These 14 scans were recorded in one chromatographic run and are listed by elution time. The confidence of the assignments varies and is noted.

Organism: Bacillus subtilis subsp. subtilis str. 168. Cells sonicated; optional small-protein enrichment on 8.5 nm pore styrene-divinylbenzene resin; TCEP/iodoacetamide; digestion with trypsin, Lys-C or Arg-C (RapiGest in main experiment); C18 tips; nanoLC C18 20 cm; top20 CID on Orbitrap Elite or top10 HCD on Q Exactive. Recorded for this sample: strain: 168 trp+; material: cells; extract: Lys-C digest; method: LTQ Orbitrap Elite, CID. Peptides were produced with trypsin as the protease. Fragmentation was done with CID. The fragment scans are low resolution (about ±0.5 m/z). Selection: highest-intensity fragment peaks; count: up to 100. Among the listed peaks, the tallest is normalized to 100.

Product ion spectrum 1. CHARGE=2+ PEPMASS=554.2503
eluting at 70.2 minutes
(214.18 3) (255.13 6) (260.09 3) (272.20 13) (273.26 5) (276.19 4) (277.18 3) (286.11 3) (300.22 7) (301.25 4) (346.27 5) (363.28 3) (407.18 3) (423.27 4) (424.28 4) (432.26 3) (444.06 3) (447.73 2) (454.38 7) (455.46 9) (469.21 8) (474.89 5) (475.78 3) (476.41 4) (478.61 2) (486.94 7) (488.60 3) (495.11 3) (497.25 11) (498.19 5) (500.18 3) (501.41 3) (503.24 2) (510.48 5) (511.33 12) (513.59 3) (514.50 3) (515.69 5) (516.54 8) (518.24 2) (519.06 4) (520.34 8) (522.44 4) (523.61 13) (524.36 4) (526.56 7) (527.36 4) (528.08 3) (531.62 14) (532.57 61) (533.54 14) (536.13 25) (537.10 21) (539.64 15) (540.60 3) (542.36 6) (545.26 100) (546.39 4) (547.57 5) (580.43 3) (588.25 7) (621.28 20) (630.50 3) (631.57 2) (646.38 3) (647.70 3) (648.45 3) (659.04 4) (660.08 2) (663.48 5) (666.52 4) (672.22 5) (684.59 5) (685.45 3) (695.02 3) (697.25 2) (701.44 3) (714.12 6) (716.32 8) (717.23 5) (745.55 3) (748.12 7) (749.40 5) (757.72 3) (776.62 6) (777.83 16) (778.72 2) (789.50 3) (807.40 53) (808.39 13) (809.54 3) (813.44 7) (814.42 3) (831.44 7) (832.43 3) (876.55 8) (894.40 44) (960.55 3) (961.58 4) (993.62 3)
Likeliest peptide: [Carbamyl]-AVSWTDEEK
How sure: good, 85%
Lower-ranked matches: none of these (speculative, 15%)
Explained intensity: 34% | Observed mass: 1106.486 Da
Interpreted peaks: [(214.18, "b2"), (276.19, "y2"), (469.21, "b4-18"), (497.25, "y8^2"), (503.24, "y4-17"), (520.34, "y4"), (545.26, "p-18^2"), (588.25, "b5"), (621.28, "y5"), (807.40, "y6"), (808.39, "y6 13C"), (894.40, "y7")]

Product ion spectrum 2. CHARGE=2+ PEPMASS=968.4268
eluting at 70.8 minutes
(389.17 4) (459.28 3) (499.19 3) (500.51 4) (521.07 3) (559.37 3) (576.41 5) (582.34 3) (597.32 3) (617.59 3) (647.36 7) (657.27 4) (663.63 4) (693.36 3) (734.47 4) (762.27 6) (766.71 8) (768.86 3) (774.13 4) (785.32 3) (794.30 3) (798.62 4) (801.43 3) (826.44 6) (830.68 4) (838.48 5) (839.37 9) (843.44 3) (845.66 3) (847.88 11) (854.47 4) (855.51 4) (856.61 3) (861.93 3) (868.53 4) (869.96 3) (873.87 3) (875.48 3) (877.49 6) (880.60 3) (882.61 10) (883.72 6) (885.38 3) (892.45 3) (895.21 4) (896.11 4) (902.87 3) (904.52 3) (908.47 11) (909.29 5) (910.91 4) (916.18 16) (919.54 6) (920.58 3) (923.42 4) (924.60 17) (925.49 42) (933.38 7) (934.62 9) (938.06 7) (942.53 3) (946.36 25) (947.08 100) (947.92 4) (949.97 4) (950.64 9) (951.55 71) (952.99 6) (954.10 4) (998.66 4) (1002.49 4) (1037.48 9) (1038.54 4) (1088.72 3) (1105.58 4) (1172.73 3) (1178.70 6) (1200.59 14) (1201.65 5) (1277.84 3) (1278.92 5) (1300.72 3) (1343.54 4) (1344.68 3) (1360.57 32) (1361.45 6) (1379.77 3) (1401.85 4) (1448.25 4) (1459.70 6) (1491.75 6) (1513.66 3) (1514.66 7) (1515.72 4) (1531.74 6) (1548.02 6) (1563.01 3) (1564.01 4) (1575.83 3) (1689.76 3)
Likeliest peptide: not identified
Observed mass: 1934.839 Da

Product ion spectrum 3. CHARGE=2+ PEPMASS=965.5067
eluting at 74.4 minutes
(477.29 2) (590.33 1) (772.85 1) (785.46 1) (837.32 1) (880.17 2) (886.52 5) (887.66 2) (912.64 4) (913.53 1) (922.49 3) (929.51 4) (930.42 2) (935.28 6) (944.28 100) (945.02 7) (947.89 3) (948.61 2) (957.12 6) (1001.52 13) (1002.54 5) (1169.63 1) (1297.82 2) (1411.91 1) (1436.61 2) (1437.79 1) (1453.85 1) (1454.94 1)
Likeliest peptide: [Carbamyl]-TIEVSAERDPAKLSWGK
How sure: speculative, 25%
Lower-ranked matches: TIEVSAERDPAK[Carbamyl]LSWGK (speculative, 15%); none of these (tentative, 60%)
Too few site-determining ions to place the modification firmly.
Observed mass: 1928.999 Da
Interpreted peaks, taking the likeliest candidate: [(477.29, "y4"), (590.33, "y5"), (886.52, "y8"), (887.66, "y8 13C"), (929.51, "b8"), (930.42, "b8 13C"), (1001.52, "y9"), (1002.54, "y9 13C"), (1453.85, "b13"), (1454.94, "b13 13C")]

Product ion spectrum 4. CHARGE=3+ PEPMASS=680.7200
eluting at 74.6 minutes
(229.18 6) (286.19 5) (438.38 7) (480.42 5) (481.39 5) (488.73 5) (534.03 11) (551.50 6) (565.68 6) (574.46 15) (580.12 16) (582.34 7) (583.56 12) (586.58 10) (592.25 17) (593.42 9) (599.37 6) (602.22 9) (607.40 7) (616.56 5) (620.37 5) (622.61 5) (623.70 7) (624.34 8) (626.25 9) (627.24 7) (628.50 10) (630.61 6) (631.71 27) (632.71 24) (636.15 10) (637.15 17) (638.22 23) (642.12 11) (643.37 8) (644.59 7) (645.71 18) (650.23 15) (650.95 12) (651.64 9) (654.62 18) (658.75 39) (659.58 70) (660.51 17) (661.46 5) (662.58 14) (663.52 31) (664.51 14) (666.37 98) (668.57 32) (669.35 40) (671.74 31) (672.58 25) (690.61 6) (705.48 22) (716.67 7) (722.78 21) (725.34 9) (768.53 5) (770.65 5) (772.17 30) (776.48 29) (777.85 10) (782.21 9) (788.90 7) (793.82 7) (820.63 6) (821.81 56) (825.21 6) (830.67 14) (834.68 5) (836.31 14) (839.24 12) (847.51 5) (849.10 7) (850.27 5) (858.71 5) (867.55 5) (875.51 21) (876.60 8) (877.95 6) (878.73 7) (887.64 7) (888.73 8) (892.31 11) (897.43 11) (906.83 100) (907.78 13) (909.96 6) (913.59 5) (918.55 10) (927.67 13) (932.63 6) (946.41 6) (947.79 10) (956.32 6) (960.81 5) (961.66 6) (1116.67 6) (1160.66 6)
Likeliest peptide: [Carbamyl]-GKGIVVREPSVVALQTDTK
How sure: tentative, 55%
Lower-ranked matches: GK[Carbamyl]GIVVREPSVVALQTDTK (speculative, 25%); none of these (speculative, 20%)
Too few site-determining ions to place the modification firmly.
Observed mass: 2039.138 Da
Interpreted peaks, taking the likeliest candidate: [(229.18, "b2"), (286.19, "b3"), (480.42, "b5-18"), (534.03, "b10^2"), (574.46, "b11-18^2 or y5-18"), (580.12, "y11^2"), (583.56, "b11^2"), (592.25, "y5"), (593.42, "y5 13C"), (659.58, "b13-18^2"), (668.57, "b13^2"), (705.48, "y6"), (722.78, "y13^2"), (772.17, "y14^2"), (776.48, "y7"), (821.81, "y15^2"), (830.67, "b16-18^2"), (875.51, "y8"), (876.60, "y8 13C"), (897.43, "b17^2 or y17-18^2"), (906.83, "y17^2"), (947.79, "b18^2")]

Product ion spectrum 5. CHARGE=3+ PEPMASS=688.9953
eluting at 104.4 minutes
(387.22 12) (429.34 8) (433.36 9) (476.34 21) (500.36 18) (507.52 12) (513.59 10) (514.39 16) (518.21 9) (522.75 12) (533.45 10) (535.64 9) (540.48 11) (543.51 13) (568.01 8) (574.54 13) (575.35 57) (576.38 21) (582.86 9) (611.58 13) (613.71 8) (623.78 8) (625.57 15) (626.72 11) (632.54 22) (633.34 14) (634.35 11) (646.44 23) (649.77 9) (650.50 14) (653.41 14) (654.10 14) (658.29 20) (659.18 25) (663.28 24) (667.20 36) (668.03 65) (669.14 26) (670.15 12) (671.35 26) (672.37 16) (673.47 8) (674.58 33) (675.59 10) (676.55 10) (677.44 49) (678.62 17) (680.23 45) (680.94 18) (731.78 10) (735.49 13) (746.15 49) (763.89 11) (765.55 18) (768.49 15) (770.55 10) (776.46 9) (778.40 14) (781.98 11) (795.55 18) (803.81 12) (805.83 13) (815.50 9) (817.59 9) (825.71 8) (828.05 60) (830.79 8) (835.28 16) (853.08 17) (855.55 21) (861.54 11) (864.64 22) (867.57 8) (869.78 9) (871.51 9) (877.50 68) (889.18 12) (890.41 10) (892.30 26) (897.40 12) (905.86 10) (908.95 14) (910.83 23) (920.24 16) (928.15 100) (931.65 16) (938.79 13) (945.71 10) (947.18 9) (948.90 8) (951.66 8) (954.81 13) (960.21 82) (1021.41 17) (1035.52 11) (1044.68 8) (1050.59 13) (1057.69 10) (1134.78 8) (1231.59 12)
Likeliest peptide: [Carbamyl]-NDAYKQEELDQIVDDVK
How sure: good, 85%
Lower-ranked matches: none of these (speculative, 15%)
Explained intensity: 22% | Observed mass: 2063.964 Da
Interpreted peaks: [(476.34, "y4"), (568.01, "b9^2"), (575.35, "y5"), (576.38, "y5 13C"), (625.57, "b10^2"), (680.23, "b11-18^2"), (746.15, "b12^2"), (795.55, "b13^2"), (861.54, "y14^2"), (892.30, "b7"), (931.65, "y8"), (960.21, "b16^2"), (1021.41, "b8"), (1044.68, "y9")]

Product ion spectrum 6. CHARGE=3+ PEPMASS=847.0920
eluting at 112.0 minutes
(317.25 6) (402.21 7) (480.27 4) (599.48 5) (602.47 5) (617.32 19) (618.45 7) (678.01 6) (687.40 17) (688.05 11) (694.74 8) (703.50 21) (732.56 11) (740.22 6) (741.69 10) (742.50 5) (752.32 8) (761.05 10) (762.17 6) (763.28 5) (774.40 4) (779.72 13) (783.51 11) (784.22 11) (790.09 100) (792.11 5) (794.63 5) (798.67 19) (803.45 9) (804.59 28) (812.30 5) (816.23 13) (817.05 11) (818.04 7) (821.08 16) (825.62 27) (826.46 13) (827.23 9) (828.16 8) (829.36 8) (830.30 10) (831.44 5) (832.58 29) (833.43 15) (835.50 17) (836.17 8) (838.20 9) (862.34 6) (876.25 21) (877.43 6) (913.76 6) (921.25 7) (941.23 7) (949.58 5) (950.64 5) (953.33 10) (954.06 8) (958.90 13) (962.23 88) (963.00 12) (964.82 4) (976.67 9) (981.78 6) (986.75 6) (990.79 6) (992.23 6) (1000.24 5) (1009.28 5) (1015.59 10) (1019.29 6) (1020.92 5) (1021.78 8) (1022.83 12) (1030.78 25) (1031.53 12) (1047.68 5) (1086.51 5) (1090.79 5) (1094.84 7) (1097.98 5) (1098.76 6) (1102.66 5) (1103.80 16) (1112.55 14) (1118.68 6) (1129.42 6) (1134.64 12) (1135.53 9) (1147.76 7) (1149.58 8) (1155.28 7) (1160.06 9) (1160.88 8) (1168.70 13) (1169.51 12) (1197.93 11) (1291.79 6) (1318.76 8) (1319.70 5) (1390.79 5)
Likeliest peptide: [Carbamyl]-EIREAFTEDQIYRIDHYLGK
How sure: fair, 65%
Lower-ranked matches: none of these (speculative, 35%)
Observed mass: 2538.254 Da
Interpreted peaks: [(317.25, "y3"), (480.27, "y4"), (617.32, "y5"), (618.45, "y5 13C"), (703.50, "y11^2"), (732.56, "y6"), (761.05, "y12^2 or b12-18^2"), (779.72, "b18^3"), (790.09, "y19^3"), (798.67, "b19^3"), (825.62, "y13^2"), (876.25, "y14^2"), (949.58, "y15^2"), (962.23, "b15^2"), (1030.78, "b16^2"), (1134.64, "b9"), (1135.53, "b9 13C"), (1168.70, "b18^2")]

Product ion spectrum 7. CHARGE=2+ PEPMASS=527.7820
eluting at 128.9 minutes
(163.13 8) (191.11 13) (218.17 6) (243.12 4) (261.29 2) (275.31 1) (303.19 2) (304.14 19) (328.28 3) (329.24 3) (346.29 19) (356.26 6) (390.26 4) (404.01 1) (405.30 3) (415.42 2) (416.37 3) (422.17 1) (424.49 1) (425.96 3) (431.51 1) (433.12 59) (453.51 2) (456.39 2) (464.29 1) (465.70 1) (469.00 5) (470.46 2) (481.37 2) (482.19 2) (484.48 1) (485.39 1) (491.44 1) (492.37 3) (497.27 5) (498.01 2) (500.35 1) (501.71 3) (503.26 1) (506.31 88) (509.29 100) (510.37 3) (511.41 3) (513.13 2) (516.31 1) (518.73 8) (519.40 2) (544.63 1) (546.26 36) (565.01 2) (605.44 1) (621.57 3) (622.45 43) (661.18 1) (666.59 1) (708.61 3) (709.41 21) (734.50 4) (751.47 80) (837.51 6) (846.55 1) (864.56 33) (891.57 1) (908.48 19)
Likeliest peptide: [Carbamyl]-FLELYQAK
How sure: good, 90%
Lower-ranked matches: none found
Explained intensity: 72% | Observed mass: 1053.549 Da
Interpreted peaks: [(163.13, "a1"), (191.11, "b1"), (218.17, "y2"), (304.14, "b2"), (328.28, "y3-18"), (329.24, "y3-17"), (346.29, "y3"), (405.30, "a3"), (433.12, "b3"), (492.37, "y4-17"), (509.29, "y4"), (510.37, "y4 13C"), (546.26, "b4"), (622.45, "y5"), (709.41, "b5"), (734.50, "y6-17"), (751.47, "y6"), (837.51, "b6"), (864.56, "y7"), (908.48, "b7")]

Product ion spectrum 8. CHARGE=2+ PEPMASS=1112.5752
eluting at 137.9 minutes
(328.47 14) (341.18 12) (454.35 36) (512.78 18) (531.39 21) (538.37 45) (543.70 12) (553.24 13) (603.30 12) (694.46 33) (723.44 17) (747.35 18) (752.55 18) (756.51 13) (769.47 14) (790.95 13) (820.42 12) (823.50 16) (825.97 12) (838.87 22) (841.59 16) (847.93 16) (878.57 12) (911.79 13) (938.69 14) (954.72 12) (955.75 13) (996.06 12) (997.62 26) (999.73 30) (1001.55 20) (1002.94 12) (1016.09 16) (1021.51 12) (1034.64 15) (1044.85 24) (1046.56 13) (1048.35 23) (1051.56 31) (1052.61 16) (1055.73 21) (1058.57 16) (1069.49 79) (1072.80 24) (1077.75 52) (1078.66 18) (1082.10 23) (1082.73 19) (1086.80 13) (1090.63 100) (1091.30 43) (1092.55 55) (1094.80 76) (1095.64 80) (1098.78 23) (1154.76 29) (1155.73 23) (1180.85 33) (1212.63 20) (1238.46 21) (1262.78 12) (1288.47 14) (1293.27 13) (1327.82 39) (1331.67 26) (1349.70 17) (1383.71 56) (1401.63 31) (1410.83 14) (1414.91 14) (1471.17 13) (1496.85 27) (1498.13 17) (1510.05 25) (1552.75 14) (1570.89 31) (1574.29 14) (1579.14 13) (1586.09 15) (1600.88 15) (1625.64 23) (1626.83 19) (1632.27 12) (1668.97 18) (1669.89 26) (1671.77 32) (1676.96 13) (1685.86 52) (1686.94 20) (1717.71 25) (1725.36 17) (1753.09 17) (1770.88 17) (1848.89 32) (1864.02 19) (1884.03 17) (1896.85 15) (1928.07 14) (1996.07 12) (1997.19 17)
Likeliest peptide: [Carbamidomethyl]-IAVLVTDQFEDIEYTSPVK
How sure: fair, 75%
Lower-ranked matches: none of these (speculative, 25%)
Observed mass: 2223.136 Da
Interpreted peaks: [(341.18, "b3"), (454.35, "b4"), (531.39, "y5"), (553.24, "b5"), (694.46, "y6"), (769.47, "b7"), (823.50, "y7"), (1034.64, "y9-17"), (1051.56, "y9"), (1052.61, "y9 13C"), (1180.85, "y10"), (1327.82, "y11"), (1383.71, "b12-18"), (1401.63, "b12"), (1552.75, "y13-18"), (1570.89, "y13"), (1671.77, "y14"), (1676.96, "b14-17"), (1770.88, "y15"), (1864.02, "b16-18"), (1884.03, "y16")]

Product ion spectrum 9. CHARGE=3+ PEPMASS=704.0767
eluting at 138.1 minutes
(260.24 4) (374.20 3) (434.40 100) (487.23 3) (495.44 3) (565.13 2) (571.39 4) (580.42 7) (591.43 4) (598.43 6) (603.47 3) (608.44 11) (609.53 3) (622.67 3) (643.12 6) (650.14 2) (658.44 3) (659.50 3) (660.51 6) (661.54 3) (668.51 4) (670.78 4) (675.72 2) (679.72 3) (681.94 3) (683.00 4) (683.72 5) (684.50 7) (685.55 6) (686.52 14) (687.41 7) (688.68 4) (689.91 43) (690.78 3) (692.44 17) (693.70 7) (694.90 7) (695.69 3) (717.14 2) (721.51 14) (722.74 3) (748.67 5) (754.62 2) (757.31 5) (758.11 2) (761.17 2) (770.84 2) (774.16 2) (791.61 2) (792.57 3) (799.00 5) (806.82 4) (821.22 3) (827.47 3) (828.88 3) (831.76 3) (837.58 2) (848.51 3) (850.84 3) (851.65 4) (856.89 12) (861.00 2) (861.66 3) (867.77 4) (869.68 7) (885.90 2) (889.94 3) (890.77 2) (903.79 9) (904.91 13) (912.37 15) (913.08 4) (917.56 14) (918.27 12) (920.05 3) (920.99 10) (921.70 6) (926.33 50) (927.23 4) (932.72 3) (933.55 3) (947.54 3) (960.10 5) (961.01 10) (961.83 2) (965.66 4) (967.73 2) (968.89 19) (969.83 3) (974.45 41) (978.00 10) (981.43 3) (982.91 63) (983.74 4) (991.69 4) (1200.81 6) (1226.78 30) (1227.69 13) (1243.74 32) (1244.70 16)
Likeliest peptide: [Carbamyl]-LIEVVRNNFDLRPAGIIK
How sure: good, 85%
Lower-ranked matches: none of these (speculative, 15%)
Explained intensity: 38% | Observed mass: 2109.208 Da
Interpreted peaks: [(260.24, "y2"), (434.40, "b7^2 or y8^2"), (598.43, "y6"), (754.62, "y7"), (856.89, "y15^2"), (912.37, "y16-18^2"), (920.99, "y16^2"), (926.33, "b16^2"), (968.89, "y17-18^2"), (978.00, "y17^2"), (982.91, "b17^2"), (1243.74, "y11 or b10")]

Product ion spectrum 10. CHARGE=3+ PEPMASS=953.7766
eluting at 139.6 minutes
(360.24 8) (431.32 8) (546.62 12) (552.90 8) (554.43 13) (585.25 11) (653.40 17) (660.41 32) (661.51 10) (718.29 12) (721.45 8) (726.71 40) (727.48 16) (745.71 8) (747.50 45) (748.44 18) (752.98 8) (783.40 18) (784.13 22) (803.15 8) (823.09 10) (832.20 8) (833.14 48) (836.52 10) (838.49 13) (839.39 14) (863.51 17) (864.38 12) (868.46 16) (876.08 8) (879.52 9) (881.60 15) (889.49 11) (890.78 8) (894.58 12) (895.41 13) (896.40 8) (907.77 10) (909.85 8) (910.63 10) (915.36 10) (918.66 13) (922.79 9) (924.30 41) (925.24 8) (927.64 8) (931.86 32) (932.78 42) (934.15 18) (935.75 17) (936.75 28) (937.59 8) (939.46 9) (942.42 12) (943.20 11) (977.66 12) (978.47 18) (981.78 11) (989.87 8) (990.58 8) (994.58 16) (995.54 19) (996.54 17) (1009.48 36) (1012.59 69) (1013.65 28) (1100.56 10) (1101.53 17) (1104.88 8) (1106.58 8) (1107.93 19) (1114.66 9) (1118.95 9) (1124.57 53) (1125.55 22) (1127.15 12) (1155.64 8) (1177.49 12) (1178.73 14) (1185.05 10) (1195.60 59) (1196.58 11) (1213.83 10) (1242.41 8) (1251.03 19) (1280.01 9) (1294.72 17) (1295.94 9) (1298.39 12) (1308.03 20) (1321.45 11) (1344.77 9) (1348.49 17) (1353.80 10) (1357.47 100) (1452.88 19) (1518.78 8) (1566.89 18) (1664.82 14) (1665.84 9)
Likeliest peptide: EK[Carbamyl]GVNFYMPEDVLVADDFSNDANVK
How sure: tentative, 55%
Lower-ranked matches: [Carbamyl]-EKGVNFYMPEDVLVADDFSNDANVK (speculative, 20%); none of these (speculative, 25%)
Too few site-determining ions to place the modification firmly.
Observed mass: 2858.308 Da
Interpreted peaks, taking the likeliest candidate: [(360.24, "y3"), (431.32, "y4"), (660.41, "y6"), (661.51, "y6 13C"), (726.71, "b12^2"), (747.50, "y7"), (748.44, "y7 13C"), (783.40, "b13^2"), (833.14, "b14^2"), (863.51, "b7-18"), (864.38, "b7-18 13C"), (868.46, "b15^2"), (876.08, "y16^2"), (881.60, "b7"), (894.58, "y8"), (924.30, "y17^2"), (989.87, "y18^2"), (994.58, "b8-18"), (995.54, "b8-17"), (1009.48, "y9"), (1012.59, "b8"), (1013.65, "b8 13C"), (1100.56, "b19^2"), (1106.58, "y10-18"), (1124.57, "y10"), (1125.55, "y10 13C"), (1177.49, "y11-18"), (1195.60, "y11"), (1196.58, "y11 13C"), (1294.72, "y12"), (1308.03, "b23^2"), (1353.80, "b11"), (1357.47, "b24^2"), (1452.88, "b12"), (1664.82, "b14"), (1665.84, "b14 13C")]

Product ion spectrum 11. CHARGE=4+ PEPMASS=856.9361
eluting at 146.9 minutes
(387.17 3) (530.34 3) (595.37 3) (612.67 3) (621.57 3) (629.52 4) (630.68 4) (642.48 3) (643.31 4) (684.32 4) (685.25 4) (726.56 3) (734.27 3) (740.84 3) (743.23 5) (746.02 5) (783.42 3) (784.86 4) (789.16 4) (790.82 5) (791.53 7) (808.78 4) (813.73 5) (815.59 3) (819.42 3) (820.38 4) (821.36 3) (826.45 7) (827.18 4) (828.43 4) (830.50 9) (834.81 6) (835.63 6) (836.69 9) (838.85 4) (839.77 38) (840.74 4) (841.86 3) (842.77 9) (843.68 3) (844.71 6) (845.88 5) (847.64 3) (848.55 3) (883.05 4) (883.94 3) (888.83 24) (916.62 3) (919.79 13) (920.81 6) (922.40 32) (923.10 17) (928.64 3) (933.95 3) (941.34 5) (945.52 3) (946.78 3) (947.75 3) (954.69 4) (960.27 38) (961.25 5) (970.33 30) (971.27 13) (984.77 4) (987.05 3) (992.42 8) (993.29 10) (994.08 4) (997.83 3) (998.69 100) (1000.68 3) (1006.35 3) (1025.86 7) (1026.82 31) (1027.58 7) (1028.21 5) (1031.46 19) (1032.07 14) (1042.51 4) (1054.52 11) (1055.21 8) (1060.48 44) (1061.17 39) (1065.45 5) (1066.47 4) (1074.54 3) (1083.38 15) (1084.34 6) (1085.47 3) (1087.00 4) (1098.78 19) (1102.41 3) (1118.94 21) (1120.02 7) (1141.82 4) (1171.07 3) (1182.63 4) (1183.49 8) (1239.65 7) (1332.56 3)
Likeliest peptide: MNSVDLTADLQALLTC[Carbamidomethyl]PN[Deamidated]VRHNLSAAQLTEK
How sure: tentative, 45%
Lower-ranked matches: MNSVDLTADLQALLTC[Carbamidomethyl]PNVRHNLSAAQ[Deamidated]LTEK (speculative, 20%); MNSVDLTADLQALLTC[Carbamidomethyl]PNVRHN[Deamidated]LSAAQLTEK (speculative, 15%); none of these (speculative, 20%)
Too few site-determining ions to place the modification firmly.
Observed mass: 3423.715 Da
Interpreted peaks, taking the likeliest candidate: [(830.50, "y8-17"), (839.77, "y15^2"), (888.83, "y24^3"), (919.79, "y16^2"), (922.40, "b17^2"), (960.27, "y26^3 or y9"), (970.33, "y17^2"), (998.69, "y27^3"), (1026.82, "y18^2"), (1060.48, "b10"), (1083.38, "y19^2"), (1098.78, "b20-18^2 or y30^3"), (1118.94, "y20^2")]

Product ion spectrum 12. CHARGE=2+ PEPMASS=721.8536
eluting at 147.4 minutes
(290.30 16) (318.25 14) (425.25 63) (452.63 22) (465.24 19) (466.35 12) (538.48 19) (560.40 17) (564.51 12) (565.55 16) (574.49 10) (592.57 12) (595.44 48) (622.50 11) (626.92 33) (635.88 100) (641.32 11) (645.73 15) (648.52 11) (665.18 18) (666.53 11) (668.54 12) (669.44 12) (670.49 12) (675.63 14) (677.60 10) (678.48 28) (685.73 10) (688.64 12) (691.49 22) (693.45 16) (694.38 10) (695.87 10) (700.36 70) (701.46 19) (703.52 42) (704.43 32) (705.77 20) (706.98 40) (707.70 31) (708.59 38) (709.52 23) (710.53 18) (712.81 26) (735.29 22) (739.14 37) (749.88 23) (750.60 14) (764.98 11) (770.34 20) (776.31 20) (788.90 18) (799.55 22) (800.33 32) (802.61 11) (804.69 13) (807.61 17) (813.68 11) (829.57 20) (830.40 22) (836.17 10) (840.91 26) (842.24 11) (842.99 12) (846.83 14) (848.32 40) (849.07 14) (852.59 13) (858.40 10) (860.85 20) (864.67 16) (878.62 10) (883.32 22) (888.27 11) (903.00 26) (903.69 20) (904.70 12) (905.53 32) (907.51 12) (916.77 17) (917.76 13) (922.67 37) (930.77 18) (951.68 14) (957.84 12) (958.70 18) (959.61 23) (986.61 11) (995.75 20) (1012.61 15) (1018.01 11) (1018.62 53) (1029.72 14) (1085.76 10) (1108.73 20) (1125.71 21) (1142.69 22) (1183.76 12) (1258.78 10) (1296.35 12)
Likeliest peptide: [Carbamyl]-EQGYDVIGIFMK
How sure: good, 90%
Lower-ranked matches: none found
Explained intensity: 26% | Observed mass: 1441.693 Da
Interpreted peaks: [(425.25, "y3"), (538.48, "y4"), (595.44, "y5"), (635.88, "y11^2"), (708.59, "y6"), (735.29, "b6"), (807.61, "y7"), (830.40, "b7-18"), (848.32, "b7"), (905.53, "b8"), (922.67, "y8"), (1018.62, "b9"), (1085.76, "y9"), (1142.69, "y10")]

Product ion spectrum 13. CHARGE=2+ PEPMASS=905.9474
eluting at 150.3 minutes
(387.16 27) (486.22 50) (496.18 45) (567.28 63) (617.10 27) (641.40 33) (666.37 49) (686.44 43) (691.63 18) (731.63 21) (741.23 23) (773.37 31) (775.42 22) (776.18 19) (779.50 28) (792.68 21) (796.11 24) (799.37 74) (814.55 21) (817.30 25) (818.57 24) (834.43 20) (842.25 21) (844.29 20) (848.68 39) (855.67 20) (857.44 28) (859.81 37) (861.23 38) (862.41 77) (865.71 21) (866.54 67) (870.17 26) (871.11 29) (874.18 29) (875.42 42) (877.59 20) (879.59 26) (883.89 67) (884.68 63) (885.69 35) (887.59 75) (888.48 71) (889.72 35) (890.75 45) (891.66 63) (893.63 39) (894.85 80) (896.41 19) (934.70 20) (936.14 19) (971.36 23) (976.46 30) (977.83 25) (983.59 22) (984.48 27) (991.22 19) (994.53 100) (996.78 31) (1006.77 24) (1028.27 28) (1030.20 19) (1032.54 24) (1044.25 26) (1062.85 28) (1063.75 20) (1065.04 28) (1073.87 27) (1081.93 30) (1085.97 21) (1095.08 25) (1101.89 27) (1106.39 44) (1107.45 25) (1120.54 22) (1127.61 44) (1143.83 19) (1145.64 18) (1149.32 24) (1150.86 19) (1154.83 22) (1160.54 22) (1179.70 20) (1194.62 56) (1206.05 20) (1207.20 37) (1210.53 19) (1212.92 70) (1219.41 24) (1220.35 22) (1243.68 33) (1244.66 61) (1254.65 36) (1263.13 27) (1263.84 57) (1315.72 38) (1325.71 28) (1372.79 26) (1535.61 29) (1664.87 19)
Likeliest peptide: [Carbamyl]-DIDVMSIQSLVAGYEK
How sure: good, 90%
Lower-ranked matches: none found
Explained intensity: 25% | Observed mass: 1809.880 Da
Interpreted peaks: [(387.16, "b3"), (486.22, "b4"), (496.18, "y4"), (567.28, "y5"), (666.37, "y6"), (779.50, "y7"), (799.37, "b7-18"), (817.30, "b7"), (866.54, "y8"), (994.53, "y9"), (1032.54, "b9"), (1145.64, "b10"), (1194.62, "y11"), (1244.66, "b11"), (1315.72, "b12"), (1325.71, "y12"), (1372.79, "b13"), (1535.61, "b14"), (1664.87, "b15")]

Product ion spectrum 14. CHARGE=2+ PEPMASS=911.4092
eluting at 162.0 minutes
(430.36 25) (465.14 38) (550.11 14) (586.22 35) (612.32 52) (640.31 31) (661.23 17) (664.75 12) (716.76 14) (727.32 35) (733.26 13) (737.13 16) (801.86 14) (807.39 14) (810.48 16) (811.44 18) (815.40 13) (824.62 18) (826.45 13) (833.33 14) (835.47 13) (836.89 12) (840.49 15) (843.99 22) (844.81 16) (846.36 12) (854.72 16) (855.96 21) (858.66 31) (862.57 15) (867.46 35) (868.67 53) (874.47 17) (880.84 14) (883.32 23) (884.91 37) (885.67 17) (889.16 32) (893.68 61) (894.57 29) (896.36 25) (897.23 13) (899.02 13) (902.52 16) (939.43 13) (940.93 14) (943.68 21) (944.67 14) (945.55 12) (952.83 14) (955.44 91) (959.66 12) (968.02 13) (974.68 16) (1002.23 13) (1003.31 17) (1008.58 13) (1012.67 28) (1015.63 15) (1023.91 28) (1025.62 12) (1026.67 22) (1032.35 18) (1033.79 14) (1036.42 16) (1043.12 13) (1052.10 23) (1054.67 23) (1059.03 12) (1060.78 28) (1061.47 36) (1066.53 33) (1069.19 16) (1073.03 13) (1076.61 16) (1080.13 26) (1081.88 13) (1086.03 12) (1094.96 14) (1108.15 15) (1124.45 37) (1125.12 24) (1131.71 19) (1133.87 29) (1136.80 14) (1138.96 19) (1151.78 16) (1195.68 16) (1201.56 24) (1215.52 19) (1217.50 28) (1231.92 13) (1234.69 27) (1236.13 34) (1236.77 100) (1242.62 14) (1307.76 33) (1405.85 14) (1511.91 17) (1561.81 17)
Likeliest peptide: [Carbamyl]-LWGDAPLADLDFGM[Oxidation]NQ
How sure: good, 90%
Lower-ranked matches: none found
Explained intensity: 21% | Observed mass: 1820.804 Da
Interpreted peaks: [(465.14, "y4"), (586.22, "b5"), (612.32, "y5"), (727.32, "y6"), (840.49, "y7"), (867.46, "b8"), (902.52, "p-18^2"), (955.44, "y8"), (1236.77, "y11"), (1307.76, "y12"), (1561.81, "b14")]